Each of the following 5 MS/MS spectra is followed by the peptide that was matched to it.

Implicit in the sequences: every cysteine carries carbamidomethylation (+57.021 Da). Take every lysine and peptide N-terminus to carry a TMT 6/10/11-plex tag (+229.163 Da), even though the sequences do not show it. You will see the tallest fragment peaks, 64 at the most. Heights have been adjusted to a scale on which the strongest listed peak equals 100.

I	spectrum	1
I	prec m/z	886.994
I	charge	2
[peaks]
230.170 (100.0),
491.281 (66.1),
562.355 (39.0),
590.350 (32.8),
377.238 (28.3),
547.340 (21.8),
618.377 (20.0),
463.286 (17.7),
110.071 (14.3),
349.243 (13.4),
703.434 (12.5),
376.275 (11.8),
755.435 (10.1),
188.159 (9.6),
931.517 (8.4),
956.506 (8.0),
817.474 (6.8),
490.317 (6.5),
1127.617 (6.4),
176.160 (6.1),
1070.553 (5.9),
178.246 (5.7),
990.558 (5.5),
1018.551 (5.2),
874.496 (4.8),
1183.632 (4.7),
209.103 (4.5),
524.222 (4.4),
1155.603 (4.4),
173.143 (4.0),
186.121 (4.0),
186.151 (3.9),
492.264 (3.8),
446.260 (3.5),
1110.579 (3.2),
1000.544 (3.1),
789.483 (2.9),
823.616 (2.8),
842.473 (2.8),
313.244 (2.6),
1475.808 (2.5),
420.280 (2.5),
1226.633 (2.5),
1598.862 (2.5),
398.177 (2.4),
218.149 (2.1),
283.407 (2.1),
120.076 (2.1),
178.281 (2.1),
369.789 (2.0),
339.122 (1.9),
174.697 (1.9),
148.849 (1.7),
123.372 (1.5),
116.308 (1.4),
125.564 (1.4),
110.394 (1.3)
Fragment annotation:
immonium H	110.071
internal HA	209.103
tag ion	230.170
a1	349.243
y1	376.275
b1	377.238
a2	463.286
y2	490.317
b2	491.281
y3	547.340
a3	562.355
b3	590.350
y4	618.377
b4	703.434
y5	755.435
a5	789.483
b5	817.474
y6	842.473
b6	874.496
b7	931.517
y8	956.506
a8	990.558
b8-H2O	1000.544
b8	1018.551
y9	1070.553
a9	1127.617
b9	1155.603
y10	1183.632
Peptide call: FNVINGGSHAGNK
Certainty: 0.99
Other candidates: none

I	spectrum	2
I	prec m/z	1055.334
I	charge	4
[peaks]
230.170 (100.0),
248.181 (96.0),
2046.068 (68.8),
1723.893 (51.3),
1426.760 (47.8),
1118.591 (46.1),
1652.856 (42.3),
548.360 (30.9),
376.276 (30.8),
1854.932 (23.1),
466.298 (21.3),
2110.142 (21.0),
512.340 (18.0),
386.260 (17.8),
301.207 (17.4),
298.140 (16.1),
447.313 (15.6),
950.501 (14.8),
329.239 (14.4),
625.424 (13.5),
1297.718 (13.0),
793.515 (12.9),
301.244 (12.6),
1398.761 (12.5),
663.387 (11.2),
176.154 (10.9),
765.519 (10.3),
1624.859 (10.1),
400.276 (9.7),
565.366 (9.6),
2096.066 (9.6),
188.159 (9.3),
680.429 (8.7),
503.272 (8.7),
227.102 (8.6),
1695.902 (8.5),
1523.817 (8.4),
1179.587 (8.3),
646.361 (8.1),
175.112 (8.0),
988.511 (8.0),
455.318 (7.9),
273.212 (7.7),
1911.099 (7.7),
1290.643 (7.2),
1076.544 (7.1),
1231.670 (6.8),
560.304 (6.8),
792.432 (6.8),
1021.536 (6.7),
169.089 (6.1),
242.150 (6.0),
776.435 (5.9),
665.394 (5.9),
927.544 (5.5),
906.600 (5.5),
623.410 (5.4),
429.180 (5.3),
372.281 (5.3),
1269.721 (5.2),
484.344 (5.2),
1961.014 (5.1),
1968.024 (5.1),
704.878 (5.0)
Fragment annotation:
tag ion	230.170
a1	273.212
internal PEA	298.140
b1	301.207
y1	376.276
internal PEAM	429.180
y2	447.313
internal GPK	512.340
y3	548.360
b8-H2O^2+	560.304
internal PKPA	623.410
internal LGPK	625.424
y4-NH3	646.361
y4	663.387
y5	792.432
y14^2+	927.544
y7	950.501
y8	1021.536
y9	1118.591
y10	1231.670
y15	1911.099
Peptide call: ARVHVSEEGTEPEAMLQVLGPKPALPAGTEDTAK selected as M+2
Certainty: 0.85
Other candidates: anything else, 0.15

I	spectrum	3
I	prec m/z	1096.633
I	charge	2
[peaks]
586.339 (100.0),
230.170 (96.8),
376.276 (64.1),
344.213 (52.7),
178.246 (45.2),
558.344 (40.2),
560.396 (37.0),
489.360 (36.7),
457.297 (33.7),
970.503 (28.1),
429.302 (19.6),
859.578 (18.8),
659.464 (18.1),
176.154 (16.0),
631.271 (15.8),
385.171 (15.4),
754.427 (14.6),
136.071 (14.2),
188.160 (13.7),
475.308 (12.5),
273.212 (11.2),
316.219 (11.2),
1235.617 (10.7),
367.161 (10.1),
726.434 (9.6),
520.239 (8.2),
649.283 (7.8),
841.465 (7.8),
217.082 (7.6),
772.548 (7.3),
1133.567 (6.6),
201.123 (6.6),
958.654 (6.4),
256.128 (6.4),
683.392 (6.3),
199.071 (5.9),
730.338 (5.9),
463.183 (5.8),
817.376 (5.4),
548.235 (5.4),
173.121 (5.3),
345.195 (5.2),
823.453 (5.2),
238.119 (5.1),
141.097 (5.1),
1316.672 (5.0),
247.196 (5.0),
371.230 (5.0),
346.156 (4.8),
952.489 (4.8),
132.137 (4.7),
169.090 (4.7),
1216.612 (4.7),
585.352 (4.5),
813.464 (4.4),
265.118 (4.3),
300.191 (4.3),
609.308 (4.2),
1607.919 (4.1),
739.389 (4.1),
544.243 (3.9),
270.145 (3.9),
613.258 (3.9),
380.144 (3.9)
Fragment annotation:
internal SE-H2O	199.071
internal TV	201.123
internal SE	217.082
tag ion	230.170
internal PAS-H2O	238.119
internal PAS	256.128
internal YT	265.118
internal VSL	300.191
a1	316.219
b1	344.213
internal SLVA	371.230
y1	376.276
internal SEY	380.144
internal Q(deam)PAS	385.171
a2	429.302
b2	457.297
y2	489.360
internal PASEY	548.235
a3	558.344
y3	560.396
b3	586.339
internal PASEYT	649.283
y4	659.464
b4	683.392
a5	726.434
b5	754.427
y5	772.548
a6	813.464
b6-H2O	823.453
b6	841.465
y6	859.578
b7-H2O	952.489
y7	958.654
b7	970.503
b8	1133.567
b9-H2O	1216.612
Peptide call: NLQ(deam)PASEYTVSLVAIK
Certainty: 0.98
Other candidates: none

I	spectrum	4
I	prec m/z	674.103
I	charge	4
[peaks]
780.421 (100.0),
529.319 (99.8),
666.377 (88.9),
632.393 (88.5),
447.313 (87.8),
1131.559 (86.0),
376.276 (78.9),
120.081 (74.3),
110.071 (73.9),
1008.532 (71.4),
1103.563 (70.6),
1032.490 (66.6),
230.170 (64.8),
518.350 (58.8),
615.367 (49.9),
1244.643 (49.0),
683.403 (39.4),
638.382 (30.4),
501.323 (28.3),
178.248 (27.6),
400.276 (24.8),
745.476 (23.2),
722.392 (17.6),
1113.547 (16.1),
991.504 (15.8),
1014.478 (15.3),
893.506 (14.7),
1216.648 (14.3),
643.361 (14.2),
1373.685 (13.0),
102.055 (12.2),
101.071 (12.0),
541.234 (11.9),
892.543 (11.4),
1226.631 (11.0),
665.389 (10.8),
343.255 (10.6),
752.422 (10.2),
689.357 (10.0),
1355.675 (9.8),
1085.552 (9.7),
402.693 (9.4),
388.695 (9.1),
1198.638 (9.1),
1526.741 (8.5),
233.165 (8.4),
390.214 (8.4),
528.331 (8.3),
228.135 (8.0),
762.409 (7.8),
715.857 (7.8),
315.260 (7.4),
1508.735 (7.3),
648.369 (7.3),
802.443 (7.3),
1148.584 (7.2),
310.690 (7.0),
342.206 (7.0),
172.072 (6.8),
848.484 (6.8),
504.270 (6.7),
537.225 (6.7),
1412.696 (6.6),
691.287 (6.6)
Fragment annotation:
immonium Q	101.071
immonium E	102.055
immonium H	110.071
immonium F	120.081
internal GN	172.072
internal NI	228.135
tag ion	230.170
a1	315.260
internal VLE	342.206
b1	343.255
y1	376.276
b2	400.276
y2	447.313
a3	501.323
y3	518.350
b3	529.319
y4-NH3	615.367
y4	632.393
a4	638.382
b4-H2O	648.369
b4	666.377
b11^2+	715.857
y5	745.476
a5	752.422
b5-H2O	762.409
b5	780.421
y6	892.543
b6	893.506
b7-H2O	1014.478
b7	1032.490
a8	1103.563
b8-H2O	1113.547
b8	1131.559
a9	1216.648
b9-H2O	1226.631
b9	1244.643
b10-H2O	1355.675
b10	1373.685
b11-H2O	1412.696
b12-H2O	1526.741
Peptide call: LGEHNIDVLEGNEQFINAAK + an aluminium ion in place of three protons (+23.958 Da) (site open)
Certainty: 0.90
Other candidates: none

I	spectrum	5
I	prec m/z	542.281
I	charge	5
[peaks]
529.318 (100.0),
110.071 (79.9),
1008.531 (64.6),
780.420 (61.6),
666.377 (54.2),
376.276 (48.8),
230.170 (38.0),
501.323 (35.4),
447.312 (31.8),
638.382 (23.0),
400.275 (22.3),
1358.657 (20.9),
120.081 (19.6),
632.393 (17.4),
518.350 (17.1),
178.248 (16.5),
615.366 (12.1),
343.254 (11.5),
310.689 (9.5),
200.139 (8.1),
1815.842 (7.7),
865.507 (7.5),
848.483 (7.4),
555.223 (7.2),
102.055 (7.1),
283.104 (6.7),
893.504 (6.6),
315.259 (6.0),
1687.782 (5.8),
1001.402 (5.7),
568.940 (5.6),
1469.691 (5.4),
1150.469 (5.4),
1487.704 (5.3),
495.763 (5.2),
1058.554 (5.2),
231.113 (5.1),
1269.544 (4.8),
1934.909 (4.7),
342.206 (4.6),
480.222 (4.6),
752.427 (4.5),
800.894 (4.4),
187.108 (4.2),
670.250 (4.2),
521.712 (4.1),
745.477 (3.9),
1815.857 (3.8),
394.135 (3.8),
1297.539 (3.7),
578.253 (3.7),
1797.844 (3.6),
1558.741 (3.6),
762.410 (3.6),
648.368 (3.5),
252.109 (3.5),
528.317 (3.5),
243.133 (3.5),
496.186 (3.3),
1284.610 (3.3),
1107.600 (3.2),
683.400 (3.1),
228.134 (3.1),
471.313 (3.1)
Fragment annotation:
immonium E	102.055
immonium H	110.071
immonium F	120.081
internal NI-CO	200.139
internal NI	228.134
tag ion	230.170
internal HN	252.109
a1	315.259
b1	343.254
y1	376.276
b2	400.275
y2	447.312
internal HNID	480.222
b7-H2O^2+	495.763
a3	501.323
y3	518.350
b3	529.318
y4-NH3	615.366
y4	632.393
a4	638.382
b4-H2O	648.368
b4	666.377
y5	745.477
a5	752.427
b5-H2O	762.410
b5	780.420
y12^2+	800.894
a6	865.507
b6	893.504
b7	1008.531
b8	1107.600
y11-H2O	1469.691
y11	1487.704
b12	1558.741
b13	1687.782
b14	1815.842
Peptide call: LGEHNIDVLEGNEQFINAAK with a calcium ion in place of two protons (+37.947 Da); the site is not settled
Certainty: 0.90
Other candidates: none

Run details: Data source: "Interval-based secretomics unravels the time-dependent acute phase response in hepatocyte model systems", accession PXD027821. This one is from Homo sapiens. The study measures time-resolved protein secretion of the hepatocyte cell lines HepG2 and HepaRG after acute-phase stimulation with IL1b or IL6, using short serum-free collection windows over several days. It also tests ADAM and matrix metalloprotease inhibitors, such as TAPI-0, for their effect on cell surface shedding. Samples were multiplexed with TMT labels. The protease used was trypsin. Source instrument: Q Exactive.